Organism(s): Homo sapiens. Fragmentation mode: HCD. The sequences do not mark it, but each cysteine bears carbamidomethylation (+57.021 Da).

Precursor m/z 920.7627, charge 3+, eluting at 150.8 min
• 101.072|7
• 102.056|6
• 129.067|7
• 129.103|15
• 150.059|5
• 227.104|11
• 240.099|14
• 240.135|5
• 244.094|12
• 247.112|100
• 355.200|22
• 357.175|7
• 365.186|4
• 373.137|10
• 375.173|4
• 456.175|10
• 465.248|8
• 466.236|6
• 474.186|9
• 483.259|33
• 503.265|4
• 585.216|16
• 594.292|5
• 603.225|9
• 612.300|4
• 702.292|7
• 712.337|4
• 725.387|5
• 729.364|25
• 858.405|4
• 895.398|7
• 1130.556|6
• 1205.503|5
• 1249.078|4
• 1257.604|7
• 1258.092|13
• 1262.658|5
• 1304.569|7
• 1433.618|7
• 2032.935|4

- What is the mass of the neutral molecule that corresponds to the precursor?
  The calculation (m/z − 1.00728) × 3 returns 2759.266 Da.

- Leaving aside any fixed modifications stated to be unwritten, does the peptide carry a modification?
  Yes, the peptide has acetylation on the N-terminus.

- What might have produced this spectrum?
  (ac)-SQDTEVDMKEVELNELEPEKQPM
Est. probability: 0.99

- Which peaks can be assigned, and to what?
  101.07: imm Q, 102.06: a_1, 150.06: y_1, 227.10: int EP, 240.10: b_2-H2O, 244.09: int QD, 247.11: y_2, 355.20: int PEK, 365.19: y_6²⁺, 373.14: b_3, 375.17: y_3, 456.18: b_4-H2O, 474.19: b_4, 483.26: int PEKQ, 503.27: y_4, 585.22: b_5-H2O, 603.23: b_5, 702.29: b_6, 712.34: y_6-NH3, 729.36: y_6, 858.41: y_7, 895.40: b_15²⁺, 1205.50: b_10, 1249.08: b_21-NH3²⁺, 1257.60: b_21²⁺, 1304.57: b_11, 1433.62: b_12

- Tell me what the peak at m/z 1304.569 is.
  Peak m/z 1304.569 -> b_11: the first 11 residues (SQDTEVDMKEV), charge 1+.

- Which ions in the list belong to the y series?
  y1, y2, y3, y4, y6 and y7.